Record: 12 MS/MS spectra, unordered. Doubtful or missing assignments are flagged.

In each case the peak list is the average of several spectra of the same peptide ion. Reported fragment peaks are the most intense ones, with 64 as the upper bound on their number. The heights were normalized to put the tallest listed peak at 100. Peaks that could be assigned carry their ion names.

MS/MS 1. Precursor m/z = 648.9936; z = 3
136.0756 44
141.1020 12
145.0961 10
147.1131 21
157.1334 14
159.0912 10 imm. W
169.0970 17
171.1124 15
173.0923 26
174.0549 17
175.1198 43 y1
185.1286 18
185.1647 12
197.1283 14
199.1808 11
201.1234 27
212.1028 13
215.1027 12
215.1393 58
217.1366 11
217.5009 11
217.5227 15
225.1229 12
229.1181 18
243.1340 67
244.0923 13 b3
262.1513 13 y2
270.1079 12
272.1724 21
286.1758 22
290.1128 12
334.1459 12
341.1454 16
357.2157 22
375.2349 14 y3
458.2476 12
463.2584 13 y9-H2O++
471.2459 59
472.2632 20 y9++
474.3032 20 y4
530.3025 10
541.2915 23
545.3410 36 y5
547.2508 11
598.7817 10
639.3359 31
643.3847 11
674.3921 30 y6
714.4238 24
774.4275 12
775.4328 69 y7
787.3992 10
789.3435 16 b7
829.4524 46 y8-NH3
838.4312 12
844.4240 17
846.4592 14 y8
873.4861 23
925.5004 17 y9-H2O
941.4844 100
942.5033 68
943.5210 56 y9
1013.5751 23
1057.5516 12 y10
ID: GDAWI[Dioxidation]DVVNPATEAVISR
Estimated probability: 99%
Lower-ranked matches: nothing close
Modifications: dioxidation on I5 | Calculated monoisotopic mass: 1943.9589 Da | From protein: Lactaldehyde dehydrogenase (aldA, P25553) | Taxon: Escherichia coli | Stretches of unproven order: G1-A3, W4-V7

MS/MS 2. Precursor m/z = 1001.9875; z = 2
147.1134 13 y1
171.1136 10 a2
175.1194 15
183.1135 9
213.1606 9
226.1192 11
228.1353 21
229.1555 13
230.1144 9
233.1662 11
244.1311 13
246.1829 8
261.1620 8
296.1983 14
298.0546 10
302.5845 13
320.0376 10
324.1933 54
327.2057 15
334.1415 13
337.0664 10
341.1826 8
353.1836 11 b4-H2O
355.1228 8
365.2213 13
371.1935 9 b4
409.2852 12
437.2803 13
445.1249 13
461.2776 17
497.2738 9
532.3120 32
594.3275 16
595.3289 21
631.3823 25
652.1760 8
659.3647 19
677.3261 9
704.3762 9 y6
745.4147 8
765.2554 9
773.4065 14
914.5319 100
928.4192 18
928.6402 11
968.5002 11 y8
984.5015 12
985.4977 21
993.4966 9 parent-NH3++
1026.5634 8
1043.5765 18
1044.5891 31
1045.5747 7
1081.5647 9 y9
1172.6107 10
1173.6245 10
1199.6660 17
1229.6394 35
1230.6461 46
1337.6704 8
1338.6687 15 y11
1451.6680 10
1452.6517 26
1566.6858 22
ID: PTATMYEQLTYSEVLEK
Estimated probability: 90%
Lower-ranked matches: nothing close
Modifications: none | Calculated monoisotopic mass: 2001.9605 Da | From protein: Uridylate kinase (pyrH, P0A7E9) | Taxon: Escherichia coli | Stretches of unproven order: P1-T4, M5-Y6, E7-Q8, T10-Y11, S12-E16

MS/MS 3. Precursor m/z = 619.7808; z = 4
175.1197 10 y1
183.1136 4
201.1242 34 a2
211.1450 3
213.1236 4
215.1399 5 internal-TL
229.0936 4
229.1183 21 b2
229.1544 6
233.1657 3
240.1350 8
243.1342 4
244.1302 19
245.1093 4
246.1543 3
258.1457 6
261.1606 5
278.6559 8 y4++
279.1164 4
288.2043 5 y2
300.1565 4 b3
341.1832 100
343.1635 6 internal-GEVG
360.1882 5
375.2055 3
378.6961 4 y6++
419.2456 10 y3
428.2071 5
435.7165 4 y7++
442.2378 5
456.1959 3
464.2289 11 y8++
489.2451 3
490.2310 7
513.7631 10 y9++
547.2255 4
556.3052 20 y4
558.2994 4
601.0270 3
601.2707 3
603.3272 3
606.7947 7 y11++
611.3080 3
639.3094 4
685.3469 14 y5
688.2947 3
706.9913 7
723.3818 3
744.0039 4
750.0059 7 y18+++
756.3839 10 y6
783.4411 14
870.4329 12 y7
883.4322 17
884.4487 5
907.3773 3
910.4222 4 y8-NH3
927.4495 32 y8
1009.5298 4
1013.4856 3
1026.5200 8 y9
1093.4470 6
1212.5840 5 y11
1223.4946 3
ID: VEADC[Glutathione]RATLGEVGNAEHMLR
Estimated probability: 99%
Lower-ranked matches: nothing close
Modifications: glutathionylation on C5 | Calculated monoisotopic mass: 2475.0941 Da | From protein: Large ribosomal subunit protein uL2 (rplB, P60422) | Taxon: Escherichia coli | Stretches of unproven order: V1-E2, D4-L9, G10-E11

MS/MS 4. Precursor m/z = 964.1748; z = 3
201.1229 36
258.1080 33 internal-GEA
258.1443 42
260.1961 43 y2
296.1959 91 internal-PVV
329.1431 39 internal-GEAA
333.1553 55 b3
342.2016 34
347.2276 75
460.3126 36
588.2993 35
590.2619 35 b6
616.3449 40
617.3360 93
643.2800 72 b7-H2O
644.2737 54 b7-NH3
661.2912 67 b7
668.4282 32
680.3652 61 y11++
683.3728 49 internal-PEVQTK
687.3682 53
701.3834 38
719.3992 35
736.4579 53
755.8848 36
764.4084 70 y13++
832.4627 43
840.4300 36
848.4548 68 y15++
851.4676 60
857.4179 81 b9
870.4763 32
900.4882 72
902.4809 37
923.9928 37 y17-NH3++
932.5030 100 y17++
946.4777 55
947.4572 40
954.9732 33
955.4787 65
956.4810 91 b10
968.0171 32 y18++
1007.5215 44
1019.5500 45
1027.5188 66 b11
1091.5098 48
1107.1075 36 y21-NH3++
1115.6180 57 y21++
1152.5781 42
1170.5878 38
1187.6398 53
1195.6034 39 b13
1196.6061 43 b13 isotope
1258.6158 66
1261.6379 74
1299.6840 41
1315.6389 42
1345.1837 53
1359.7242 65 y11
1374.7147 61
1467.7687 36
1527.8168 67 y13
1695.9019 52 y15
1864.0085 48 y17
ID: FGQGEAAPVVAPAPAPAPEVQTKHF[Dioxidation]TLK
Estimated probability: 90%
Lower-ranked matches: nothing close
Modifications: dioxidation on F25 | Calculated monoisotopic mass: 2889.5025 Da | From protein: Outer membrane protein A (ompA, P0A910) | Taxon: Escherichia coli | Stretches of unproven order: F1-Q3, G4-A6, P8-V9, P12-A13, P14-A15, P16-A17, P18-T26, L27-K28

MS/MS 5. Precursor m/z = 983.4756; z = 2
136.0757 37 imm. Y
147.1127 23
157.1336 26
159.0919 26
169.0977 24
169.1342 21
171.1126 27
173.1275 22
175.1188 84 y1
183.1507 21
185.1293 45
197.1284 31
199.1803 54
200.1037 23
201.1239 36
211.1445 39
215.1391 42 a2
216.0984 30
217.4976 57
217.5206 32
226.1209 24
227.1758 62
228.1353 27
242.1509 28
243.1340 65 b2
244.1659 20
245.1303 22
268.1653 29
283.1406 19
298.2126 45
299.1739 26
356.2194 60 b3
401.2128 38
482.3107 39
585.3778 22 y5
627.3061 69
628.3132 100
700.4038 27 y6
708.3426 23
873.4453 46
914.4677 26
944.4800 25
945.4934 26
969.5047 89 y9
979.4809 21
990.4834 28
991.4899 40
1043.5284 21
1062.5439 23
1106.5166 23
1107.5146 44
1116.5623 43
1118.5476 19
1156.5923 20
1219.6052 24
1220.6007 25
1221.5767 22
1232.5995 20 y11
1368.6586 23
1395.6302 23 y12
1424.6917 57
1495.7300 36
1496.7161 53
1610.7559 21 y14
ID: ELLSQYDF[Deamidated]PGDDTPIVR
Estimated probability: 99%
Lower-ranked matches: nothing close
Modifications: deamidation on F8 | Calculated monoisotopic mass: 1964.9367 Da | Stretches of unproven order: E1-L2, S4-Q5, D7-F8, P9-D11, T13-V16

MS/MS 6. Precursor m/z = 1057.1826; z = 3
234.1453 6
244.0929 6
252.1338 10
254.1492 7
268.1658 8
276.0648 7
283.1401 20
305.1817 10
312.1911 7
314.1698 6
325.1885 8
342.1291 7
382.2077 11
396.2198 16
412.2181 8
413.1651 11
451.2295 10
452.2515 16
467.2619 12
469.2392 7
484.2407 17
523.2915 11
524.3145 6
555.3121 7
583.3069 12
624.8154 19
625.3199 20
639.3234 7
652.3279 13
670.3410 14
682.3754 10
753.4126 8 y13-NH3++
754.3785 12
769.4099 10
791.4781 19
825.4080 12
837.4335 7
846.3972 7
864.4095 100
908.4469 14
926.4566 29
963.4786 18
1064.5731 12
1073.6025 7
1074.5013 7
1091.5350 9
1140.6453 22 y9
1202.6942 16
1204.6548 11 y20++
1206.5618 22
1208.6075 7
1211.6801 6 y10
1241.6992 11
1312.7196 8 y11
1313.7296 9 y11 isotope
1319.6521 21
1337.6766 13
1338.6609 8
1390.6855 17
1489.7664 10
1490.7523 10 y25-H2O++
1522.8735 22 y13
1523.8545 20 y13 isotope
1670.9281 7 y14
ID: GNC[Carbamidomethyl]DSEVDQMLLHF[Deamidated]PITAPWQQVLLEK
Estimated probability: 60%
Lower-ranked matches: nothing close

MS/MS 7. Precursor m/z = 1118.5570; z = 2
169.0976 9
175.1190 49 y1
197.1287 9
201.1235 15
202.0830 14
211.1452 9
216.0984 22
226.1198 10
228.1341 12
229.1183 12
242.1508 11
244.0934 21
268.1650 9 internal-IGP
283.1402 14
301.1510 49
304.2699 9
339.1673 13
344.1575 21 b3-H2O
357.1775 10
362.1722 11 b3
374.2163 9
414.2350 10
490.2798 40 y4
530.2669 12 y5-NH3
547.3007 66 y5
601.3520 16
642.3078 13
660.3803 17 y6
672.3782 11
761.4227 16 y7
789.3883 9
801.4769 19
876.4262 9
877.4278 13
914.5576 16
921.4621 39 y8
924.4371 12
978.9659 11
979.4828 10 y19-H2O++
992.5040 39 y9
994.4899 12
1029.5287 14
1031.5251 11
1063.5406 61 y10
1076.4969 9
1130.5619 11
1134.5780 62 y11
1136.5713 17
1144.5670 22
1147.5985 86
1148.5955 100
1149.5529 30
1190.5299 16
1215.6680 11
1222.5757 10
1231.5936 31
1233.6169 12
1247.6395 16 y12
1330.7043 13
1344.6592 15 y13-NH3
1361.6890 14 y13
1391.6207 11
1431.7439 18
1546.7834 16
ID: PYTVVEDANLAAAC[Carbamidomethyl]TIGPFAR
Estimated probability: 99%
Lower-ranked matches: nothing close
Modifications: carbamidomethylation on C14 | Calculated monoisotopic mass: 2235.0994 Da | From protein: Bifunctional protein GlmU (glmU, P0ACC7) | Taxon: Escherichia coli | Stretches of unproven order: P1-T3, V4-A8, P18-A20

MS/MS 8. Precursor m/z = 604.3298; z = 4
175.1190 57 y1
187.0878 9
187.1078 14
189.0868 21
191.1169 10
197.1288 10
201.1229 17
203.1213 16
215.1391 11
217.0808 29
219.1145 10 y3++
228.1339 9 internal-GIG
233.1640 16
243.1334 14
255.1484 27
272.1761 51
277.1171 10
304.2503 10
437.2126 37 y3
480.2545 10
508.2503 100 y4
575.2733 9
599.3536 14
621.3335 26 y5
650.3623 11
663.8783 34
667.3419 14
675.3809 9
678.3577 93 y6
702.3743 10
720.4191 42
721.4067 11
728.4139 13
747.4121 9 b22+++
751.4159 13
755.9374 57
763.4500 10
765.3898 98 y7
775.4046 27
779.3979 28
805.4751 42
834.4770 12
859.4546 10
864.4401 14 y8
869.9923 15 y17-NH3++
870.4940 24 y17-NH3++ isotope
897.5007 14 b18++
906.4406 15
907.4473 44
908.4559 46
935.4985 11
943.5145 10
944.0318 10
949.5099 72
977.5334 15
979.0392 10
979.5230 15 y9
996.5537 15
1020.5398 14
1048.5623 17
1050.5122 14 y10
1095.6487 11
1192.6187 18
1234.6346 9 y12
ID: VKSMRGIGLTHALADVSGLAFDR
Estimated probability: 90%
Lower-ranked matches: nothing close
Modifications: none | Calculated monoisotopic mass: 2413.2900 Da | From protein: Uncharacterized protein YcbX (ycbX, P75863) | Taxon: Escherichia coli | Stretches of unproven order: V1-H11, A12-L13, F21-D22

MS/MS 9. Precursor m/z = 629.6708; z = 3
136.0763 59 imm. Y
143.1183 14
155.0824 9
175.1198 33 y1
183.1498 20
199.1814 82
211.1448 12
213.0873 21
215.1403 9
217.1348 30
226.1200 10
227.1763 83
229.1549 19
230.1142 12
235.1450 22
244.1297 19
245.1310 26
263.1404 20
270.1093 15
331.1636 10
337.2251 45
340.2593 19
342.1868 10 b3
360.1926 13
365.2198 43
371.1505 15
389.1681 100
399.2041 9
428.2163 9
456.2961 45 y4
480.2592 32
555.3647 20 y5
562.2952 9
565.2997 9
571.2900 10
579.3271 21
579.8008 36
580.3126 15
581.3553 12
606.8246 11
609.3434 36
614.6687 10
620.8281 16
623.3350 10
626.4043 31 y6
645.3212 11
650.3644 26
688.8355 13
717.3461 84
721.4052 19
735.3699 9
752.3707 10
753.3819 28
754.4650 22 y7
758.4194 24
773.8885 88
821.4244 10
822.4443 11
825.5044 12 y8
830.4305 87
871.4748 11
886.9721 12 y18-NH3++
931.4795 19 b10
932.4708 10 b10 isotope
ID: PMLYVGGGVGMAQAVPALR
Estimated probability: 90%
Lower-ranked matches: nothing close
Modifications: none | Calculated monoisotopic mass: 1885.9906 Da | From protein: Putative acetolactate synthase isozyme 2 large subunit (ilvG, P0DP89) | Taxon: Escherichia coli | Stretches of unproven order: P1-L3, Y4-G10, P16-L18

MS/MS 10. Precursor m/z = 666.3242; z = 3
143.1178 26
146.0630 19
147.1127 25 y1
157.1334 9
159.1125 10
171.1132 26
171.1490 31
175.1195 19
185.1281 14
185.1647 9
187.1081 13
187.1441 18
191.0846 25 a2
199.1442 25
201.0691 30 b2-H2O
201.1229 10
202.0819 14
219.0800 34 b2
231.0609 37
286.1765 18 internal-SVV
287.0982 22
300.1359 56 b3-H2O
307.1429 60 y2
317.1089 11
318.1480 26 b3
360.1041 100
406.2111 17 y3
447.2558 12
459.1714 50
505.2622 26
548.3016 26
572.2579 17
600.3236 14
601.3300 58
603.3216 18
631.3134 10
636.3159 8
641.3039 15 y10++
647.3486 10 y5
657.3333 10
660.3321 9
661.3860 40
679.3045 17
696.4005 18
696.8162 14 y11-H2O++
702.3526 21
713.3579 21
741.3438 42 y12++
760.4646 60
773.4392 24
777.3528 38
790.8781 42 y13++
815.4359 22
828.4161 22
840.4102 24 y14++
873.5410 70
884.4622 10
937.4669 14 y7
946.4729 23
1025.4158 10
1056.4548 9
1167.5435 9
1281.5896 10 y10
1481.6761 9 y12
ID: MSVVVAENTEH[Oxidation]HQLVC[Carbamidomethyl]K
Estimated probability: 50%
Lower-ranked matches: MSVVVAENTEHH[Oxidation]QLVC[Carbamidomethyl]K (50%)
From protein: Magnesium-transporting ATPase, P-type 1 (mgtA, P0ABB8) | Taxon: Escherichia coli

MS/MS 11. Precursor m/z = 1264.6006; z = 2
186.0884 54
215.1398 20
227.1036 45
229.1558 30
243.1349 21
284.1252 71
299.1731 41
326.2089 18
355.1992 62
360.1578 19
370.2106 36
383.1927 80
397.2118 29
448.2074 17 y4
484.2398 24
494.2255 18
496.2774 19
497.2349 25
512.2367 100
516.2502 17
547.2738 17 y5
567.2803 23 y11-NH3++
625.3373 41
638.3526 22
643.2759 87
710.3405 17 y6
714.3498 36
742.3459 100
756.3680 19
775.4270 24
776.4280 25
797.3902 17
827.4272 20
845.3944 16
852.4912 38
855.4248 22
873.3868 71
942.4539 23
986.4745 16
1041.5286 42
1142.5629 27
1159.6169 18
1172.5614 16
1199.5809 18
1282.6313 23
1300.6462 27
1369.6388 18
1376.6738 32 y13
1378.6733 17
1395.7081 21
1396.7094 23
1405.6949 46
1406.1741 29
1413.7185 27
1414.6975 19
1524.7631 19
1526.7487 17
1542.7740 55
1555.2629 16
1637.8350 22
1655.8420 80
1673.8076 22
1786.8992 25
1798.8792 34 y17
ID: DLLWSDPSHTPEVAAAQYVDADK
Estimated probability: 90%
Lower-ranked matches: nothing close
Modifications: none | Calculated monoisotopic mass: 2527.1867 Da | Stretches of unproven order: D1-D6, P7-T10, P11-Q17, D20-K23

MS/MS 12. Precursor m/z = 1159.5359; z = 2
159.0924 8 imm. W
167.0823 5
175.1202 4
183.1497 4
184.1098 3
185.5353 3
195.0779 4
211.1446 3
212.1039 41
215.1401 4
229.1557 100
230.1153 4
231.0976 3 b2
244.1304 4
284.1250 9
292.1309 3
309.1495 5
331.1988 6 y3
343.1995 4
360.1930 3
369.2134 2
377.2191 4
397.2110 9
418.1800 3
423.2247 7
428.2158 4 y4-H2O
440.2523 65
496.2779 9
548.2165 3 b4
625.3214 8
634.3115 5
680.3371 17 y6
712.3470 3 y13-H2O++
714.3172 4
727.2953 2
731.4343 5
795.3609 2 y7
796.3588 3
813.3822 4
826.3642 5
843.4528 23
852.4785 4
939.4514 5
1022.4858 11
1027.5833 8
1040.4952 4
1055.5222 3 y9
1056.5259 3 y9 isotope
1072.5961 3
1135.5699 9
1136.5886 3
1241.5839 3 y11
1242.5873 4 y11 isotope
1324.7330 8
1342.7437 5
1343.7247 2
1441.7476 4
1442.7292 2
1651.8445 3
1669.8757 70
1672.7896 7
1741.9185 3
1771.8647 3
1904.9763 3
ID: TEWMVTESLADFLDPHDPSK
Estimated probability: 90%
Lower-ranked matches: nothing close
Modifications: none | Calculated monoisotopic mass: 2317.0573 Da | Stretches of unproven order: T1-E2, W3-M4, V5-L9, A10-D11, F12-L13, P15-D17, P18-K20

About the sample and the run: The biological source of the sample is Escherichia coli. Note that fragmentation was by HCD.